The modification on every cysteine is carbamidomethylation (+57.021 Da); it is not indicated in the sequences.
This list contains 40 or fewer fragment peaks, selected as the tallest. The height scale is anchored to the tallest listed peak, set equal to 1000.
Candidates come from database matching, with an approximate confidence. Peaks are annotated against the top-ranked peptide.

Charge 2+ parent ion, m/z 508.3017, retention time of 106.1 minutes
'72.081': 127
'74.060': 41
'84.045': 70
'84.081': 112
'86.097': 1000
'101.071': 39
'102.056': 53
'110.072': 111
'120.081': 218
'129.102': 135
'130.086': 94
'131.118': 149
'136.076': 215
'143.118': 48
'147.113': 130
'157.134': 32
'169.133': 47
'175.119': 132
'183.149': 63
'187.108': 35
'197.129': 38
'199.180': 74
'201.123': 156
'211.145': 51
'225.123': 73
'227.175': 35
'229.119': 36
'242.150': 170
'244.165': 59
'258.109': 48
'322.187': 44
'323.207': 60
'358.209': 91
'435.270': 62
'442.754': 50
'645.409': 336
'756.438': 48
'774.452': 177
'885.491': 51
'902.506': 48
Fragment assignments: 175.119 = y1 +R; 322.187 = y2 +F; 435.270 = y3 +L; 645.409 = y5 +PI; 323.207 = y5++; 774.452 = y6 +E; 902.506 = y7 +Q; 242.150 = b2 +IQ; 756.438 = y6-H2O; 442.754 = y7-H2O++; 225.123 = b2-NH3; 183.149 = internal PI-CO; 199.180 = internal IL-CO; 211.145 = internal PI; 227.175 = internal IL; 258.109 = internal QE; 84.045 = imm E-H2O; 86.097 = imm L/I; 101.071 = imm Q; 102.056 = imm E; 120.081 = imm F
Call: IQEPILFR (0.99)
Mass error: +2.6 ppm
Explained intensity: 63%
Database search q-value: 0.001
Organism: Caenorhabditis elegans
Residues whose order the peaks leave open: P4-I5

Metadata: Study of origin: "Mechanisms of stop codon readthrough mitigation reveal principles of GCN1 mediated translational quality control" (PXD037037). The study's record names Caenorhabditis elegans and Homo sapiens. enzyme=trypsin. The mass spectrometer used was Q Exactive HF, with HCD as the fragmentation method.